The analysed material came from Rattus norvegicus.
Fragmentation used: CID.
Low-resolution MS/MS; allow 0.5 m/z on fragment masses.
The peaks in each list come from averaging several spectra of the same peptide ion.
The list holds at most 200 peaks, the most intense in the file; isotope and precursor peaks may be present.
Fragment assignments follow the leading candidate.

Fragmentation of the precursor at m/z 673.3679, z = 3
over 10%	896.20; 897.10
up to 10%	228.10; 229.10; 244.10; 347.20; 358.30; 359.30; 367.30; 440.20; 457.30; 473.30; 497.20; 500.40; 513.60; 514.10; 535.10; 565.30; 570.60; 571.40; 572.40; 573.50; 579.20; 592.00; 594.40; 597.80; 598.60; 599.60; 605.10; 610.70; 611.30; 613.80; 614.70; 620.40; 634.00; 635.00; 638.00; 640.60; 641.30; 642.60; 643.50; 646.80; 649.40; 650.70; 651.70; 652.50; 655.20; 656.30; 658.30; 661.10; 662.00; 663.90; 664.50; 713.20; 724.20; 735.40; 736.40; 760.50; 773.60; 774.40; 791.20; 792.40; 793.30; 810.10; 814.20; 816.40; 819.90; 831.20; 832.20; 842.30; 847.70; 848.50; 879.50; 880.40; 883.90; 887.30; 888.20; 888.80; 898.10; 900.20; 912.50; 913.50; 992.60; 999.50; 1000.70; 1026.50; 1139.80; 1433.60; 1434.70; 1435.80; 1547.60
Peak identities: 896.20 y16^2+
Suggested sequence: VKPIRPIGMFSGYVDNPK
Match probability: 0.60
Could also be: none